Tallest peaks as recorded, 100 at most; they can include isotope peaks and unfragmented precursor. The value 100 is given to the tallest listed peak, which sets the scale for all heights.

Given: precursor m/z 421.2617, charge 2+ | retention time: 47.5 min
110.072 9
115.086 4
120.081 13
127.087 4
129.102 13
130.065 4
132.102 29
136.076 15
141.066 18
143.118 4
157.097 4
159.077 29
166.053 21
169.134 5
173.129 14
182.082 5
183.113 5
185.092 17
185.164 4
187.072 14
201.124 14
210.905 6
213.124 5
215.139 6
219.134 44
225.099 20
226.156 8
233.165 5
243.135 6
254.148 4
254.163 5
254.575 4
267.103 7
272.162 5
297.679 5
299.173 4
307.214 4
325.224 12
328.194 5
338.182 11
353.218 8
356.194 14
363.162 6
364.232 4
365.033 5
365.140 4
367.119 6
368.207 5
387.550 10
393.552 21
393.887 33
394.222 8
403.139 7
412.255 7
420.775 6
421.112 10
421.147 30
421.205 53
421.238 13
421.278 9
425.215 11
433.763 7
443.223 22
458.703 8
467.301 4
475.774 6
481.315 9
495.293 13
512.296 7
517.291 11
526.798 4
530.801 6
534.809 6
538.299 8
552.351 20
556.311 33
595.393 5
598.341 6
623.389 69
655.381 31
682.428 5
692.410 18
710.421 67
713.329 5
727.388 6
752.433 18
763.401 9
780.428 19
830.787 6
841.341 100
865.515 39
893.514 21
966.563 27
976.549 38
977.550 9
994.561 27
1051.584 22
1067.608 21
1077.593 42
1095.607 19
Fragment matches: 132.102 is y(1), 219.134 is y(2), 226.156 is b(2), 325.224 is b(3), 481.315 is b(5), 552.351 is b(6), 623.389 is b(7), 710.421 is b(8), 201.124 is y(2)-H2O, 272.162 is y(3)-H2O, 307.214 is b(3)-H2O, 364.232 is b(4)-H2O, 183.113 is b(4)-NH3^2, 692.410 is b(8)-H2O, 595.393 is a(7), 682.428 is a(8), 412.255 is parent-H2O^2, 254.148 is internal PVG, 299.173 is internal GVAA, 353.218 is internal PVGV, 495.293 is internal PVGVAA
Match: KPVGVAASL
Probability: 99%
Molecular formula: C38H68N10O11 | Matched intensity: 24% | Cleavages seen: 6 of 8 | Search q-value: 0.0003 | Protein: Genetic suppressor element 1 (GSE1, Q14687)
Probably co-isolated: RPRPSWITTM(ox) (3+, m/z 420.89): 166.053 is y(1), 254.163 is b(2), 267.103 is y(2), 780.428 is b(6), 893.514 is b(7), 994.561 is b(8), 1095.607 is b(9)

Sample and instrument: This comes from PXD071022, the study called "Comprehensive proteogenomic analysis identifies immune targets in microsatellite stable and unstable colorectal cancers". Derived from Homo sapiens. Recorded for this sample: material: primary tumor tissue (colon); clinical group: colorectal adenocarcinoma; extract: HLA class I peptides (W6/32 immunoprecipitation). Digestion: none; peptides measured without protease treatment. Spectrometer: Orbitrap Ascend.